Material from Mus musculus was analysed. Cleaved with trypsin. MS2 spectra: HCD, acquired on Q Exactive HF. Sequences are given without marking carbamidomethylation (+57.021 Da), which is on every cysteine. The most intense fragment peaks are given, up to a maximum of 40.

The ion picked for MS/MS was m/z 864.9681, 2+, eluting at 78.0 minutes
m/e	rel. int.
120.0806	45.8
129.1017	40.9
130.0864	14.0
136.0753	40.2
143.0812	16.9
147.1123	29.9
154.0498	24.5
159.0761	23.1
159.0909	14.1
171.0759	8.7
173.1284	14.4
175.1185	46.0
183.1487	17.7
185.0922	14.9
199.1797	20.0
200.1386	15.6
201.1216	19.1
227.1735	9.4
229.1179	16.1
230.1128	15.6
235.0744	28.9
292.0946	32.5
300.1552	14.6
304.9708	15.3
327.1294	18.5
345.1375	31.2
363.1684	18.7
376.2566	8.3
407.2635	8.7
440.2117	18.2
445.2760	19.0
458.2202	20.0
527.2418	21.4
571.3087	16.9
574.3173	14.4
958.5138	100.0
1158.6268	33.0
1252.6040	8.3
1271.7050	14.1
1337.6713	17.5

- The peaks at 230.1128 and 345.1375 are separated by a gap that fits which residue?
  Spacing 115.0247 -> aspartate (D), residue mass 115.0269.

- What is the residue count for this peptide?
  It contains 17 residues.

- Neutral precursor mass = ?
  A neutral mass of 1727.922 Da follows from (m/z − 1.00728) × 2.

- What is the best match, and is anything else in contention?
  SAADLLSLPSTVEGLQK
Probability: 0.99
Other candidates: none

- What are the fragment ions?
  y1-H2O	129.10
y1-NH3	130.09
int AA	143.08
y1	147.11
b2	159.08
int LS-CO	173.13
int PS	185.09
int LL-CO	199.18
int LS	201.12
int LL	227.17
int DL	229.12
b3	230.11
int ADL	300.16
b4-H2O	327.13
b4	345.14
b5-H2O	440.21
y4	445.28
b5	458.22
b6	571.31
y5	574.32
y9	958.51
y11	1158.63
y12	1271.71

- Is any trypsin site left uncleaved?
  The peptide contains none.

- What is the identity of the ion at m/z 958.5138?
  m/z 958.5138: y9, the last 9 residues (PSTVEGLQK), charge 1+.

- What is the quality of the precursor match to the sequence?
  Taking 864.9725 as the calculated m/z, the error equals -5.1 ppm.

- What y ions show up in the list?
  y1, y4, y5, y9, y11 and y12.